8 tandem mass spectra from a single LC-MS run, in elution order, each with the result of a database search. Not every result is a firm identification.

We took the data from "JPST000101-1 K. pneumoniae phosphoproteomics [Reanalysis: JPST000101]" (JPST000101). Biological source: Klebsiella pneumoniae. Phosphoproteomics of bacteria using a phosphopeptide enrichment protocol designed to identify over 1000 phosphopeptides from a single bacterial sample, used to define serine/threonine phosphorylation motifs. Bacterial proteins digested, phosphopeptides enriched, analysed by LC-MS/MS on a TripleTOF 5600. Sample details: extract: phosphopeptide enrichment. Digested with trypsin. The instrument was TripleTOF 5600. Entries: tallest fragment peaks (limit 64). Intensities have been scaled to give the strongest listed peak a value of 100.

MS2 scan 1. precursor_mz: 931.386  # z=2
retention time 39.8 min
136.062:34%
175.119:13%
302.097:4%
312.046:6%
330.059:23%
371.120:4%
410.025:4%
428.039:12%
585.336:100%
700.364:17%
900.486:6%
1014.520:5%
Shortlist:
- ADDNSDDDNSIDPELAR	0.90
Mods: none | Peptide ends: one end was not made by the enzyme
Fragment annotation: y1 = 175.119, b3 = 302.097, y5 = 585.336, y6 = 700.364, y8 = 900.486, y9 = 1014.520

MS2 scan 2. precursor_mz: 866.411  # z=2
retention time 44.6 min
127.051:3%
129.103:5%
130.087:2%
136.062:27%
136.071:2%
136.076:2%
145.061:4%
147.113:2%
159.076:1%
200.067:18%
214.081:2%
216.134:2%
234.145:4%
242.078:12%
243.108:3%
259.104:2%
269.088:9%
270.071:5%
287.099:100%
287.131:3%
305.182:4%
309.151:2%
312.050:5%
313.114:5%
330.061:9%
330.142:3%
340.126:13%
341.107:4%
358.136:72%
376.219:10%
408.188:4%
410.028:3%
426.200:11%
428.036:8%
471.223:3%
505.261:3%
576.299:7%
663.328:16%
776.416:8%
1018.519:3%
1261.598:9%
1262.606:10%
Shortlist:
- [Carbamidomethyl]-DNAIGDANQLSAEAASK	0.65
- none of these	0.35
Fragment annotation: y1-H2O = 129.103, y1-NH3 = 130.087, a1 = 145.061, y1 = 147.113, int SA = 159.076, y2-H2O = 216.134, y2 = 234.145, int NQ = 243.108, a2 = 259.104, b2-H2O = 269.088, b2-NH3 = 270.071, b2 = 287.099, y3 = 305.182, a3 = 330.142, b3-H2O = 340.126, b3-NH3 = 341.107, b3 = 358.136, y4 = 376.219, b4 = 471.223, y5 = 505.261, y6 = 576.299, y7 = 663.328, y8 = 776.416, y10 = 1018.519, y13 = 1261.598, y13 isotope = 1262.606

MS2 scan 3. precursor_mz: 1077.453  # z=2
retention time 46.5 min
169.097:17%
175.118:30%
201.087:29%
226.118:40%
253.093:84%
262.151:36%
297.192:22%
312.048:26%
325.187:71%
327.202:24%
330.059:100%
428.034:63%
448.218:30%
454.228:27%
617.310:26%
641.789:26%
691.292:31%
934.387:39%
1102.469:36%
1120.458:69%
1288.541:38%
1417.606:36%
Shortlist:
- AELPAGVES[Phospho]VADQDENGESR picked at isotope +1	0.90
Mods: phosphorylation on S9
Fragment annotation: y1 = 175.118, b2 = 201.087, int PAG = 226.118, y2 = 262.151, int PAGV = 325.187, y4 = 448.218, int PAGVE = 454.228, y6 = 691.292, b9 = 934.387, y10 = 1120.458, y12-H3PO4 = 1288.541, y13-H3PO4 = 1417.606

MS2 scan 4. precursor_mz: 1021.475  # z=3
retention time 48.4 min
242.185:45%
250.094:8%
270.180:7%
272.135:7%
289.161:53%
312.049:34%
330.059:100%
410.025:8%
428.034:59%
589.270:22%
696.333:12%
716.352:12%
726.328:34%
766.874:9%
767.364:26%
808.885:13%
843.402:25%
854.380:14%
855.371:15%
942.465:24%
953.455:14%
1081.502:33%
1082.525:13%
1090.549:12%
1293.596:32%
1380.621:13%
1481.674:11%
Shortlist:
- [Carbamidomethyl]-VLSDSHFVFYNNTTSPDGAVQHQGDNR	0.75
- none of these	0.25
Fragment annotation: a2 = 242.185, b2 = 270.180, y2-NH3 = 272.135, y2 = 289.161, y5 = 589.270, b6 = 696.333, y6 = 726.328, b7 = 843.402, y7 = 854.380, b8 = 942.465, y8 = 953.455, y10 = 1081.502, y12 = 1293.596, y13 = 1380.621, y14 = 1481.674

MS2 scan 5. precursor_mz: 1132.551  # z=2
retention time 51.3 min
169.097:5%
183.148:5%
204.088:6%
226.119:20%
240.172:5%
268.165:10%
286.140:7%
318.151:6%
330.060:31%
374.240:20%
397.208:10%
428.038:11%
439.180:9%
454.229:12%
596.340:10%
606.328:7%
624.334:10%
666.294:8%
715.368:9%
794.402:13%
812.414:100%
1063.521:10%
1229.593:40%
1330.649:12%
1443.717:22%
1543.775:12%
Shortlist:
- GPLADGIVITPS[Phospho]HNPPEDGGIK	0.85
- none of these	0.15
Mods: phosphorylation on S12 | Peptide ends: one end was not made by the enzyme
Fragment annotation: a3 = 240.172, b3 = 268.165, int DGI = 286.140, y4 = 374.240, int PLAD = 397.208, int PPED = 439.180, b5 = 454.229, a7 = 596.340, b7-H2O = 606.328, b7 = 624.334, y7 = 715.368, y8-H2O = 794.402, y8 = 812.414, y10 = 1063.521, y12-H3PO4 = 1229.593, y14-H3PO4 = 1443.717

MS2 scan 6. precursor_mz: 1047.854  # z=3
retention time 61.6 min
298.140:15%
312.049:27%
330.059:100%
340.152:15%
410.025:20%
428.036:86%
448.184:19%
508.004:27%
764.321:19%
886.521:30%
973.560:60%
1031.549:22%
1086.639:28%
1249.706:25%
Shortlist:
- VTDVSC[Carbamidomethyl]TVSVNGQGSDANVYLSPVTLTEVK picked at isotope +2	0.25
- VTDVSC[Carbamidomethyl]TVSVN[Deamidated]GQGSDANVYLSPVTLTEVK picked at isotope +1	0.25
- VTDVSC[Carbamidomethyl]TVSVNGQGSDAN[Deamidated]VYLSPVTLTEVK picked at isotope +1	0.05
- none of these	0.45
Deamidation and a 13C precursor both add about 1 Da.
Fragment annotation (best match): b3-H2O = 298.140, int VSC[Carbamidomethyl]T = 448.184, y8 = 886.521, y9 = 973.560, y10 = 1086.639, y11 = 1249.706

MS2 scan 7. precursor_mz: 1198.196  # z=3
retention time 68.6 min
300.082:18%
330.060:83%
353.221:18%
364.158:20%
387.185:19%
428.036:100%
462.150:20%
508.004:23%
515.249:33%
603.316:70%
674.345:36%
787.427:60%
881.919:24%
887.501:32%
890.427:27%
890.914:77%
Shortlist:
- SGSDDPEMAEIAEEC[Carbamidomethyl]KQEC[Carbamidomethyl]YDLFVLAAQQEK picked at isotope +2	0.60
- none of these	0.40
Fragment annotation: y3-NH3 = 387.185, b5 = 462.150, y4-NH3 = 515.249, y5 = 603.316, y6 = 674.345, y7 = 787.427

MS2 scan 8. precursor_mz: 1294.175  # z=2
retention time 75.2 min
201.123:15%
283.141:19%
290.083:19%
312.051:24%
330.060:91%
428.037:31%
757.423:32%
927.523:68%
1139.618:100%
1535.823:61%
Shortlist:
- GVGVYFVSQNPADIPDAVLGQLGNR picked at isotope +1	0.60
- none of these	0.40
Fragment annotation: int NPA = 283.141, y7 = 757.423, y9 = 927.523, y11 = 1139.618, y15 = 1535.823